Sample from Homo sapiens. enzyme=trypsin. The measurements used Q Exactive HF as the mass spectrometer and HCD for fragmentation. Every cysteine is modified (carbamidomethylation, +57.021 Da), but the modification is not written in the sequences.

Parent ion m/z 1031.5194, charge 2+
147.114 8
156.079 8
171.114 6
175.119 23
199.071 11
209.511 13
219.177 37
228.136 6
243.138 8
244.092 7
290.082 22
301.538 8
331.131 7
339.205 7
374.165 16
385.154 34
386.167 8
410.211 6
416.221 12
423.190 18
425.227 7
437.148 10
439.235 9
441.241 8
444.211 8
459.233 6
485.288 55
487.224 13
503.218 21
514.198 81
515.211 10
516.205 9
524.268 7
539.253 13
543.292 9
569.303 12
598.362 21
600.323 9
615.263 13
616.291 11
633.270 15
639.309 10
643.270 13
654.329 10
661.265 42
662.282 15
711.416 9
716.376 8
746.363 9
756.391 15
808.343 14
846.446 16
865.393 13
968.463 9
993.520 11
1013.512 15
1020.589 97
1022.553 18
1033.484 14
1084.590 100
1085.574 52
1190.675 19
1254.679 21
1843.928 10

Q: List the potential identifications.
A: (pyro)-QLCEFFGIPM(ox)EILPNVR, 99%

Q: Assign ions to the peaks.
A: 1084.590 = y9, 1020.589 = y9-CH4SO, 514.198 = b4, 485.288 = y4, 661.265 = b5, 385.154 = b3, 175.119 = y1, 598.362 = y5, 1254.679 = y11, 633.270 = a5, 808.343 = b6, 487.224 = int. IPM(ox)E, 437.148 = int. CEF